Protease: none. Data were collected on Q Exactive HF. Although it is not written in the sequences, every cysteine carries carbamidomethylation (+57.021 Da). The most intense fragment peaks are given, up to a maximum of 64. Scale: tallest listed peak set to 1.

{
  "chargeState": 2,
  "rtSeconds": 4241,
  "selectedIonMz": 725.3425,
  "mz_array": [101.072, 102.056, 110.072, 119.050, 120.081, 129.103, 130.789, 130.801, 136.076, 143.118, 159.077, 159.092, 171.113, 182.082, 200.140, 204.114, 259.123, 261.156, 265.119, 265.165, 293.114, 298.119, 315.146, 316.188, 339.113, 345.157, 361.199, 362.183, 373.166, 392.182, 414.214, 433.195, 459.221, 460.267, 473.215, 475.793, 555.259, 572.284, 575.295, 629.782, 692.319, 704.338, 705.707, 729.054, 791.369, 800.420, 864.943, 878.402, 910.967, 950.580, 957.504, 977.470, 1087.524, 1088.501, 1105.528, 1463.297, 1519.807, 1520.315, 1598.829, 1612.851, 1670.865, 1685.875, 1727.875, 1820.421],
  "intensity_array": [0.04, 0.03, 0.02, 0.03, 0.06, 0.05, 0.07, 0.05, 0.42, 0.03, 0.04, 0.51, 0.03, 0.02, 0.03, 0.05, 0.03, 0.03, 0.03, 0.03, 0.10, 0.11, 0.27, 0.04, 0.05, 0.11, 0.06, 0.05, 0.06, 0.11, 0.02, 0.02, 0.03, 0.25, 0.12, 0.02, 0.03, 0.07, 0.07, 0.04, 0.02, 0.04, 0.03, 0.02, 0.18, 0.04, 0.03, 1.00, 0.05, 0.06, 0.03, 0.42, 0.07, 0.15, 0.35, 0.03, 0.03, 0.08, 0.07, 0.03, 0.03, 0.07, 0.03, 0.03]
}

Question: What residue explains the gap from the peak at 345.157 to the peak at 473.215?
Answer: The gap is 128.058, which matches glutamine (Q), residue mass 128.059.

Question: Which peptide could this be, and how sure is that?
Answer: SAWQVSSEDVRW
Estimated confidence: 99%

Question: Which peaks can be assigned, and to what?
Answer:
361.199	y2
460.267	y3
575.295	y4
704.338	y5
791.369	y6
878.402	y7
977.470	y8
1105.528	y9
159.077	b2
345.157	b3
473.215	b4
572.284	b5
1087.524	y9-H2O
1088.501	y9-NH3
555.259	b5-NH3
315.146	int WQ
414.214	int WQV
101.072	Q immonium
102.056	E immonium
159.092	W immonium

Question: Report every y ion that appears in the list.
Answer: y2, y3, y4, y5, y6, y7, y8 and y9.

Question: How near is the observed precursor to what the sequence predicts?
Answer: +1.4 ppm, based on a calculated m/z of 725.3415.

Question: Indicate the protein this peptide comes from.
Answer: Ribosomal biogenesis protein LAS1L (LAS1L, Q9Y4W2), residues 636 to 647.

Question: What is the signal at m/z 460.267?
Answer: The signal at m/z 460.267 is annotated y3: the last 3 residues (VRW), charge 1+.